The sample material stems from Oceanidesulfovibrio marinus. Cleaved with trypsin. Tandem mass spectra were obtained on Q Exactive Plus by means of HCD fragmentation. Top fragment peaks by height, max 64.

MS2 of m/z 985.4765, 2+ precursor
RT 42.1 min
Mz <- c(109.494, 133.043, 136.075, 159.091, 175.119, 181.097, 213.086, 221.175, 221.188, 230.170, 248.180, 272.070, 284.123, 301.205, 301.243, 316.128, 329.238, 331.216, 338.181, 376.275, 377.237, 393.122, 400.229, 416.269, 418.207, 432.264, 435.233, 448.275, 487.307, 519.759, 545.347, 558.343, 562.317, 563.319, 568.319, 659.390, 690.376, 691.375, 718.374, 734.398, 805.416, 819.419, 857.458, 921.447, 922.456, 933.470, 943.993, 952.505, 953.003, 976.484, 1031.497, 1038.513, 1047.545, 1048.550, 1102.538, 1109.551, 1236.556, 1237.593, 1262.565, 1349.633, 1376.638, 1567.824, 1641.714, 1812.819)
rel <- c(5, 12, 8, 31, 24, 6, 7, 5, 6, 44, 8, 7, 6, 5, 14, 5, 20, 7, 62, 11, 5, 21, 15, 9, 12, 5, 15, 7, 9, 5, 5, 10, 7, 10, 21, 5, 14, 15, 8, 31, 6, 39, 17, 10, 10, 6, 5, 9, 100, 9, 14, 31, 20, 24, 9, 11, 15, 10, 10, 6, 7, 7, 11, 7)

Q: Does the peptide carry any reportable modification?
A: Yes, modified as follows: a TMT 6/10/11-plex tag on the N-terminus, carbamidomethylation on C5 and carbamidomethylation on C7.

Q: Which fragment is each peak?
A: 175.119 y1 +R, 338.181 y2 +Y, 435.233 y3 +P, 734.398 y5 +LW, 1641.714 y14, 329.238 b1 +(tmt)-V, 416.269 b2 +S, 487.307 b3 +A, 558.343 b4 +A, 718.374 b5 +C(cam), 1236.556 b10, 1349.633 b11 +L, 418.207 y3-NH3, 301.243 a1, 690.376 a5, 133.043 imm(C(cam)), 136.075 imm(Y), 159.091 imm(W), 230.170 whole tag

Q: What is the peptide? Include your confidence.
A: (tmt)-VSAAC(cam)VC(cam)GSDLWPYR
Confidence: 0.99
Other candidates: none close
Probably co-isolated: (tmt)-TTLNM(ox)DPEAIIADYR (2+, m/z 984.50): 432.264 b2, 545.347 b3, 659.390 b4, 921.447 b6, 1047.545 y9